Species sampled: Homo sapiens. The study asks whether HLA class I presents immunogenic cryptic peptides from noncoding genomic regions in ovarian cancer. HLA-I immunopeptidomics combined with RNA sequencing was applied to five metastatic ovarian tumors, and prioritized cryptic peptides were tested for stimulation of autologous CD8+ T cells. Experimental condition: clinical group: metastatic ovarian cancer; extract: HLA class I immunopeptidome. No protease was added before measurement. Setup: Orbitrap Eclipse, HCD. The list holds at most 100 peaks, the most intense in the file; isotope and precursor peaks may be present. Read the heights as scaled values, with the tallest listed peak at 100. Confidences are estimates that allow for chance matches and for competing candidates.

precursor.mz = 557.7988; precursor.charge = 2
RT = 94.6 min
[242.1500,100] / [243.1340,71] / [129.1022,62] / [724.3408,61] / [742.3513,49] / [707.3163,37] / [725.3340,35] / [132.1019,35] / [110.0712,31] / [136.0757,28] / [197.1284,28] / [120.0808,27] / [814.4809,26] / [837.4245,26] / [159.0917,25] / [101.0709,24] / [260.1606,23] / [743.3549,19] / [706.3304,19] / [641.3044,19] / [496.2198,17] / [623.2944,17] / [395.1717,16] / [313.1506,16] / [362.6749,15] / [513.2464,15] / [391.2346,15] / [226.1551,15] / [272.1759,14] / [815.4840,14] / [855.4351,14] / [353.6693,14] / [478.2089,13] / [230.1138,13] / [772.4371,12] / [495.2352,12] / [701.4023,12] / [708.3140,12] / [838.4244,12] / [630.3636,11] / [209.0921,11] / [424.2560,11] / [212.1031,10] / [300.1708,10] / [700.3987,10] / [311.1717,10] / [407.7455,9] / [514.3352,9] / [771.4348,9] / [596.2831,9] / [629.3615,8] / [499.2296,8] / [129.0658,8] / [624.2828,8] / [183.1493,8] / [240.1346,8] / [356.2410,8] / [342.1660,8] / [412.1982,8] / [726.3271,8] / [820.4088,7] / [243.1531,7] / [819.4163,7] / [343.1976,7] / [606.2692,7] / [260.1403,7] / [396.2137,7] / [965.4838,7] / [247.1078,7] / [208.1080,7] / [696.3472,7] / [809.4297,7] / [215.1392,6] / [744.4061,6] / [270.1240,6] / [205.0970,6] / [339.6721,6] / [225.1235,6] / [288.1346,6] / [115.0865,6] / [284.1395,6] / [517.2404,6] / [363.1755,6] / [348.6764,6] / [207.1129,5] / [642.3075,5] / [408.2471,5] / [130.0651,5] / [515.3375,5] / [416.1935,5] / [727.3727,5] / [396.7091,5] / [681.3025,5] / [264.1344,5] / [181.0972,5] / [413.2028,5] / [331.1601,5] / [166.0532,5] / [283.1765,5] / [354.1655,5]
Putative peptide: QPWTQTLQL
Est. probability: 0.99
Also possible: none
Mods: none
Monoisotopic mass: 1113.5819 Da
Precursor error: +1.1 ppm
Share of listed intensity explained: 45%
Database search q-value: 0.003
Protein's organism: Homo sapiens
Observed mass: 1113.583 Da
What each peak is: 101.0709 (a1+); 132.1019 (y1+); 159.0917 (immonium W); 208.1080 (b2-H2O+); 209.0921 (b2-NH3+); 242.1500 (y2-H2O+); 243.1340 (y2-NH3+); 243.1531 (y2-H2O+ M+1); 260.1606 (y2+); 313.1506 (int(TQT-H2O)); 331.1601 (int(TQT)); 343.1976 (int(QTL)); 395.1717 (b3-NH3+); 412.1982 (b3+); 416.1935 (int(WTQ)); 495.2352 (b4-H2O+); 496.2198 (b4-NH3+); 513.2464 (b4+); 517.2404 (int(WTQT)); 623.2944 (b5-H2O+); 624.2828 (b5-NH3+); 641.3044 (b5+); 642.3075 (b5+ M+1); 724.3408 (b6-H2O+); 727.3727 (int(PWTQTL)); 742.3513 (b6+); 743.3549 (b6+ M+1); 837.4245 (b7-H2O+); 838.4244 (b7-H2O+ M+1); 855.4351 (b7+); 965.4838 (b8-H2O+)